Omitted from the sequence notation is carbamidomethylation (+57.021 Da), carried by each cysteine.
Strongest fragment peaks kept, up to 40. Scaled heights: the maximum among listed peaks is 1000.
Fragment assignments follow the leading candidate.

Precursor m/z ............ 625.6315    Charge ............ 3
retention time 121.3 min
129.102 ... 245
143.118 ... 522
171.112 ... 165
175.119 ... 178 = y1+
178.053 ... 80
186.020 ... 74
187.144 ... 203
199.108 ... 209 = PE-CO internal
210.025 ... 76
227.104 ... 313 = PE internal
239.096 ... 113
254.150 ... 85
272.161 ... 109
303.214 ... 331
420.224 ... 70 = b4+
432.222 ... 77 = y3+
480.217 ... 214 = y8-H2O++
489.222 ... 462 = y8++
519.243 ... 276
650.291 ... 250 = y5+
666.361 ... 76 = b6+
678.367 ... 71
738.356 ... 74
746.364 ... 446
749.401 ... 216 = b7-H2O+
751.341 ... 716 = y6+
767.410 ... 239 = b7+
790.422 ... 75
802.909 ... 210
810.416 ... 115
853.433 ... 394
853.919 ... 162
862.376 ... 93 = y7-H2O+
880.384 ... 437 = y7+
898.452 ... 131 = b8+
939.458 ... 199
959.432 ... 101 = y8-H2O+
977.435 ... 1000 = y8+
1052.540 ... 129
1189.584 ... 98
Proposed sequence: GYKAVFTMPETMSQER, probability 99%
Modifications: none
Chemical formula: C81H127N21O26S2
Calculated monoisotopic mass: 1873.8703 Da
Precursor error: +1.3 ppm
Share of listed intensity explained: 53%
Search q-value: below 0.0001
Species: Staphylococcus aureus
Neutral mass: 1873.873 Da
Residues whose order the peaks leave open: G1-A4, V5-F6, M12-S13, Q14-E15
Likely co-fragmented peptide: GITINTSHIEYQTDKR, charge 3, m/z 625.99; its peaks: b2+ 171.112, b3+ 272.161, y2+ 303.214, y6+ 810.416, y7+ 939.458, y8+ 1052.540

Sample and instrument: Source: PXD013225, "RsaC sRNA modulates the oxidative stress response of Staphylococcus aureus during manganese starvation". The biological source of the sample is Staphylococcus aureus. The study examines how the atypical small RNA RsaC of Staphylococcus aureus controls the oxidative stress response, manganese import and nutritional immunity. Label-free proteomics compared cytoplasmic proteins of tested strains grown for 6 h in BHI or in manganese-depleted (chelex-treated) BHI with or without added MnCl2. Recorded for this sample: material: cytoplasmic proteins; method: label-free nanoLC-MS/MS. Protease: trypsin.